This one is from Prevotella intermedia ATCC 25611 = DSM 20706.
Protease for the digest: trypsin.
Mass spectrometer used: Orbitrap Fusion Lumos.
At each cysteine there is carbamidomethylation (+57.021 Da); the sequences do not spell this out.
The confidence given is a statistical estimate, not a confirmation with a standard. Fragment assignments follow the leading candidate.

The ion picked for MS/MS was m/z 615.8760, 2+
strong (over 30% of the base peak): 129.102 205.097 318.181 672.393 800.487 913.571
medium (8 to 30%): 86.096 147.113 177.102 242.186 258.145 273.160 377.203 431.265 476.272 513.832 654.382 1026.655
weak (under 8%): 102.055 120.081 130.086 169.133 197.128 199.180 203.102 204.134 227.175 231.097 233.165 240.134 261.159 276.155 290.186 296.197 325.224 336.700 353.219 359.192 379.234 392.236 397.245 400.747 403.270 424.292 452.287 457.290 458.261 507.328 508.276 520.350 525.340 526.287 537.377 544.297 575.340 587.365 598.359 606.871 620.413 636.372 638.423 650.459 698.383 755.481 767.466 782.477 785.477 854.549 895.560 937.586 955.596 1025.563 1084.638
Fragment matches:
86.096	immonium L/I
102.055	immonium E
120.081	immonium F
129.102	y1-H2O
130.086	y1-NH3
147.113	y1
169.133	internal PV-CO
177.102	a2
197.128	internal PV
199.180	internal II-CO
203.102	internal TE-CO
205.097	b2
227.175	internal II
231.097	internal TE
233.165	internal FI-CO
242.186	internal IK
258.145	y2-H2O
261.159	internal FI
276.155	y2
290.186	a3
296.197	internal PVV
318.181	b3
325.224	internal KPV
336.700	y6^2
359.192	y3-H2O
377.203	y3
392.236	y7-NH3^2
397.245	internal PVVT
400.747	y7^2
403.270	a4
424.292	internal KPVV
431.265	b4
457.290	y8^2
458.261	y4-H2O
476.272	y4
513.832	y9^2
526.287	internal PVVTE
575.340	y5
587.365	y10^2
606.871	precursor-H2O^2
654.382	y6-H2O
672.393	y6
755.481	b7
782.477	y7-H2O
800.487	y7
854.549	b8
895.560	y8-H2O
913.571	y8
937.586	b9-H2O
955.596	b9
1026.655	y9
1084.638	b10
Proposed sequence: GFIIKPVVTEK
How sure: high, 99%
Mods: none; Mass error: -0.7 ppm; Backbone bonds with an ion: 10 of 10; Taxon: Prevotella intermedia; Stretches of unproven order: none